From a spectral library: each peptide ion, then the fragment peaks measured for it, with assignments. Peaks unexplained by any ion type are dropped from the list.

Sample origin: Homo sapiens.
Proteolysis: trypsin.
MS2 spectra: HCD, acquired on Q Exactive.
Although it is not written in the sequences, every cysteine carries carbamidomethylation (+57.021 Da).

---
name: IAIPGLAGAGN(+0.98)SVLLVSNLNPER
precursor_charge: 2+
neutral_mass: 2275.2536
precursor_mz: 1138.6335
productMz: [157.133, 175.119, 185.128, 185.165, 213.159, 244.093, 268.165, 339.202, 396.224, 401.213, 424.291, 452.286, 467.260, 515.256, 829.417, 928.480, 990.029, 1041.578, 1154.654, 1253.705, 1340.750, 1455.789, 1512.790, 1583.831, 1640.855, 1711.906, 1979.055]
intensity: [188, 480, 647, 236, 237, 224, 817, 577, 183, 421, 180, 420, 224, 236, 590, 449, 450, 318, 397, 239, 978, 412, 713, 331, 999, 679, 246]
annotation: ["a2", "y1", "b2", "int VL-28", "int VL", "int AGN(+0.98)", "int IPG", "int AIPG", "int PGLAG", "y3", "a5", "b5", "int PGLAGA", "y4", "y7", "y8", "y20^2+", "y9", "y10", "y11", "y12", "y13", "y14", "y15", "y16", "y17", "y20"]
Match probability: 98%